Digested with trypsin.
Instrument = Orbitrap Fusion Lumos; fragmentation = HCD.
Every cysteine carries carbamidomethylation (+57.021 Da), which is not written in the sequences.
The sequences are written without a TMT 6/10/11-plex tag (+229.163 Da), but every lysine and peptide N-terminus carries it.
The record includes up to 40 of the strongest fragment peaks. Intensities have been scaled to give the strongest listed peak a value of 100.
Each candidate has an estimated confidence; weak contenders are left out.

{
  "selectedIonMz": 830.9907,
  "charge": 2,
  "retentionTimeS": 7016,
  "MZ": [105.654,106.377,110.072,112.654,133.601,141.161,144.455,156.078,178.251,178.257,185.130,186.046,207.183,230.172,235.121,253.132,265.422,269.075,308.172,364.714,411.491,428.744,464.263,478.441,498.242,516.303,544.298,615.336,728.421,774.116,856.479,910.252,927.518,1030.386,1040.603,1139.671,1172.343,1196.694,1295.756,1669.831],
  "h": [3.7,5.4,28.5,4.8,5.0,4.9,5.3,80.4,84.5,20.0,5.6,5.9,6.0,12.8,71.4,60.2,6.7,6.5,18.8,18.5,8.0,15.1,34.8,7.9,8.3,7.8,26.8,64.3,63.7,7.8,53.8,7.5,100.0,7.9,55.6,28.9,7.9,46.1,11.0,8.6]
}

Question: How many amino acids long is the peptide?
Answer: The peptide is 14 residues long.

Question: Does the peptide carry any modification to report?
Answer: Modifications to report: none.

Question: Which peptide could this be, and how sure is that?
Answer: GQEALQALVGVLPH (confidence 0.99)

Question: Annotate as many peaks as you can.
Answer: 110.072 imm(H); 156.078 y1; 185.130 internal AL; 230.172 tag ion; 235.121 y2-H2O; 253.132 y2; 516.303 a3; 544.298 b3; 615.336 b4; 728.421 b5; 856.479 b6; 927.518 b7; 1040.603 b8; 1139.671 b9; 1196.694 b10; 1295.756 b11

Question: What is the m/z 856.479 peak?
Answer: The ion b6 gives the peak at m/z 856.479; it corresponds to the first 6 residues (GQEALQ), charge 1+.

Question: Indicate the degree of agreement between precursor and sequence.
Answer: Calculated m/z 830.9828 implies an error of +9.5 ppm.

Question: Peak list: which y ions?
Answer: y1 and y2.